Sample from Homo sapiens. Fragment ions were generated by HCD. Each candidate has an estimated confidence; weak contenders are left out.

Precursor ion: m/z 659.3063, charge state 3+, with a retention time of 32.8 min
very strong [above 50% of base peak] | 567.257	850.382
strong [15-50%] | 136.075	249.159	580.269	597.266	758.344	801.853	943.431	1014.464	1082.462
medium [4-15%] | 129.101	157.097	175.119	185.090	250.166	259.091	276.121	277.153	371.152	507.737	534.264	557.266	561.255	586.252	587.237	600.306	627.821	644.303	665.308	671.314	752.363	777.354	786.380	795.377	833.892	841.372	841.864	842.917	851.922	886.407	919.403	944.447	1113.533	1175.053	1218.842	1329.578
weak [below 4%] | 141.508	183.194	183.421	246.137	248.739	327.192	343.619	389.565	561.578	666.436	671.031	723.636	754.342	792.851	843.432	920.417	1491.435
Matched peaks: 175.119 [y(1)]; 534.264 [y(5)]; 671.314 [y(6)]; 758.344 [y(7)]; 886.407 [y(9)]; 943.431 [y(10)]; 1014.464 [y(11)]; 507.737 [y(11)^2]; 1113.533 [y(12)]; 557.266 [y(12)^2]; 665.308 [y(14)^2]; 801.853 [y(17)^2]; 850.382 [y(18)^2]; 567.257 [y(18)^3]; 277.153 [b(2)]; 792.851 [y(17)-18^2]; 841.372 [y(18)-18^2]; 841.864 [y(18)-17^2]; 249.159 [a(2)]; 157.097 [internal-PS-28]; 185.090 [internal-PS]; 371.152 [internal-PSGE]; 136.075 [imm(Y)]
Best match: YIPSGESEVAGGASHSSGQR
Estimated probability: 99%
Other possibilities: none in contention
Modified residues: none
Elemental formula: C81H126N26O32
Matched intensity: 64%
Bond coverage: 11 of 19
Protein's organism: Homo sapiens
Precursor neutral mass: 1974.897 Da
Stretches of unproven order: Y1-I2, S4-E6, S7-E8, G12-A13, S16-Q19